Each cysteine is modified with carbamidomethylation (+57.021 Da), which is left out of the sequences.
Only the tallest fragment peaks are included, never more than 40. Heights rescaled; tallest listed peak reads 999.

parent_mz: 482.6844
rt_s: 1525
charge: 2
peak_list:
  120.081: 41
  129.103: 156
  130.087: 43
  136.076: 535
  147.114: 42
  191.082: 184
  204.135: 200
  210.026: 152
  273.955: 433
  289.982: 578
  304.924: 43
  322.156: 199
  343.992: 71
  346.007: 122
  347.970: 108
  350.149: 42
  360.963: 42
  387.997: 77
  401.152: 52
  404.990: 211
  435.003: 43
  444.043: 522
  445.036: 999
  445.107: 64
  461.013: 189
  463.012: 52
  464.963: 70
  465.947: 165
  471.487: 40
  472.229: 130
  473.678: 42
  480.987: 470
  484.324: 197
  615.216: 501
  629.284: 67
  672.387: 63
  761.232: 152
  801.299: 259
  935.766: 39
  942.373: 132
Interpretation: YWCNDGK with a sodium ion in place of a proton (+21.982 Da) (unlocalised) [fairly high, 90%]
From protein: Lysozyme C (LYZ, P61626); Measured neutral mass: 963.354 Da
Marked peaks: y1-H2O = 129.103 | y1-NH3 = 130.087 | imm Y = 136.076 | y1 = 147.114 | y2 = 204.135 | a2 = 322.156 | b2 = 350.149 | y6(2+) = 401.152 | prec-H2O(2+) = 473.678 | y5 = 615.216 | b5 = 761.232 | y6 = 801.299

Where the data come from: Derived from Homo sapiens. Proteins were subjected to digestion with trypsin. Tandem mass spectra were obtained on Q Exactive by means of HCD fragmentation.